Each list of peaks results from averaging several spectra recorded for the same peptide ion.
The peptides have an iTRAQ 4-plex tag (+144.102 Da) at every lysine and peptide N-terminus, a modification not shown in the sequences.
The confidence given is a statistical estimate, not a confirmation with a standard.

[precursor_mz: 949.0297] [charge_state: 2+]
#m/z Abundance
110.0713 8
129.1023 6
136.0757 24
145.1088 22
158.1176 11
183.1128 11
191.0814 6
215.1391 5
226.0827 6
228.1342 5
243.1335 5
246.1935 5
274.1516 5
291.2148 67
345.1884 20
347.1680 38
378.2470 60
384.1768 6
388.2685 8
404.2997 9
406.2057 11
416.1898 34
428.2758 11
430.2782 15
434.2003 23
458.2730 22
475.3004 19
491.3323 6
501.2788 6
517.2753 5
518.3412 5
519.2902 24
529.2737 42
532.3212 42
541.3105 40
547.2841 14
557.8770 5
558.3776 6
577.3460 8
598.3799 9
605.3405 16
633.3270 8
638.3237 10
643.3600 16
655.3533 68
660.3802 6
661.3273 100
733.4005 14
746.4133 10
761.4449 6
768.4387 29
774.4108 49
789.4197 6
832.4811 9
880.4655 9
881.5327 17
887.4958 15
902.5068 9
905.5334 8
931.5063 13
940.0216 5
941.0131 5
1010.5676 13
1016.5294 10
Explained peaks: {"immonium Y": 136.0757, "cleaved tag": 145.1088, "internal LE-CO": 215.1391, "internal IN": 228.1342, "internal LE": 243.1335, "y1": 291.2148, "b2": 347.1680, "y2": 378.2470, "a3": 406.2057, "b3-H2O": 416.1898, "b3": 434.2003, "a4": 519.2902, "b4-H2O": 529.2737, "y3": 541.3105, "b4": 547.2841, "a5": 633.3270, "y4-NH3": 638.3237, "y4": 655.3533, "b5": 661.3273, "a6": 746.4133, "y5": 768.4387, "b6": 774.4108, "b7": 887.4958, "precursor-H2O(2+)": 940.0216, "y7": 1010.5676, "b8": 1016.5294}
Rank 1: SDSINLLELINYSK
Match confidence: near certain, 99%
Molecular formula: C79[13C]6H141N19[15N]2O27
Theoretical neutral mass: 1896.0448 Da
Cleavages seen: 12 of 13

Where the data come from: organism=Plasmodium falciparum. Fragmentation mode: HCD.